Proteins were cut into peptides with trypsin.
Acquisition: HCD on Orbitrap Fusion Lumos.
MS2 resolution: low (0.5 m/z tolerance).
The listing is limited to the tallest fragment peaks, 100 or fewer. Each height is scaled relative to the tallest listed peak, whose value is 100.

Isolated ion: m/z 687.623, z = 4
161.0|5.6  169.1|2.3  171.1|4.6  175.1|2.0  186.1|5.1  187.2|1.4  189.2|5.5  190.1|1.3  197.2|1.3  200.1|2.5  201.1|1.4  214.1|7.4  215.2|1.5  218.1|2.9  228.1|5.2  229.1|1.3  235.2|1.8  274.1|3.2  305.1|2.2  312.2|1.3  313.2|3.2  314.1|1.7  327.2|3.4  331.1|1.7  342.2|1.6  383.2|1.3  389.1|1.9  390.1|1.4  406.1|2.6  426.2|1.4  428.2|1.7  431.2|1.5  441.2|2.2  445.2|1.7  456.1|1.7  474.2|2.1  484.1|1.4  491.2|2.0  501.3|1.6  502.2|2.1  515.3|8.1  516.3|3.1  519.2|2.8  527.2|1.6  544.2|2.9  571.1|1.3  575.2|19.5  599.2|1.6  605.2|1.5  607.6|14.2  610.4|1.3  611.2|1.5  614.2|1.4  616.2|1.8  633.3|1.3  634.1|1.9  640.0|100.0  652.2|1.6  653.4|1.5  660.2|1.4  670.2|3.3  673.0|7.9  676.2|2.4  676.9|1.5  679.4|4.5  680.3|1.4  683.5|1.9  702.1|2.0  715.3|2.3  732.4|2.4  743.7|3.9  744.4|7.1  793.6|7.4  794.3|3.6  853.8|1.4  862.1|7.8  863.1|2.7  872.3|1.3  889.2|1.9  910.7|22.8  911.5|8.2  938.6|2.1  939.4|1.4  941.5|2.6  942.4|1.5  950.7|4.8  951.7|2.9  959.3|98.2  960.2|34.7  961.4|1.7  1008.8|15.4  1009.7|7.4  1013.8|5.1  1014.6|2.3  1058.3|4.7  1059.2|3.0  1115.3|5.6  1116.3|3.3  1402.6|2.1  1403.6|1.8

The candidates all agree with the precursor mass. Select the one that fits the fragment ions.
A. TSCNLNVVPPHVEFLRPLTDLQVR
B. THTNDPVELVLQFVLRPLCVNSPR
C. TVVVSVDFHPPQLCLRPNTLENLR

Option: A; peptide: TSCNLNVVPPHVEFLRPLTDLQVR. The number of matched b and y ions is 24 for A, 6 for B and 7 for C.

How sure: 99%
Assignments: 161.0 is a(2); 171.1 is b(2)-H2O; 175.1 is y(1); 189.2 is b(2); 406.1 is b(4); 502.2 is b(5)-NH3; 515.3 is y(4); 516.3 is y(4) isotope; 519.2 is b(5); 575.2 is y(14)^3; 607.6 is y(15)^3; 640.0 is y(16)^3; 679.4 is y(11)^2; 715.3 is b(7)-NH3; 732.4 is b(7); 793.6 is y(13)^2; 862.1 is y(14)^2; 910.7 is y(15)^2; 941.5 is y(8); 942.4 is y(8) isotope; 959.3 is y(16)^2; 1008.8 is y(17)^2; 1058.3 is y(18)^2; 1115.3 is y(19)^2